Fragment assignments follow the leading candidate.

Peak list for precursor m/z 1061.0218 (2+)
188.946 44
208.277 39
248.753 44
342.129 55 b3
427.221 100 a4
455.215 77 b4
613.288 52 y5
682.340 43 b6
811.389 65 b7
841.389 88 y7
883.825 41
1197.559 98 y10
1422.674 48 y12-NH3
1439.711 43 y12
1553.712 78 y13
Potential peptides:
1) (-17.03)-QTEILNELENIDLSSYEK	probable
Modified residues: cyclisation to pyroglutamate on the N-terminus
Molecular formula: C92H145N21O36
Monoisotopic mass: 2120.0161 Da
Share of listed intensity explained: 82%
Bond coverage: 8 of 17
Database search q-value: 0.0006
Neutral mass: 2120.029 Da

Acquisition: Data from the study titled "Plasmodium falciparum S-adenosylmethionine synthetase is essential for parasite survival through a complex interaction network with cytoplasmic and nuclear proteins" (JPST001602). Conditions of this sample: organism: Plasmodium falciparum; strain: NF54; extract: streptavidin pull-down of biotinylated proteins; method: nanoLC-MS/MS Orbitrap Exploris 480 DDA positive mode. Proteins were proteolysed with trypsin. The fragments were produced by HCD.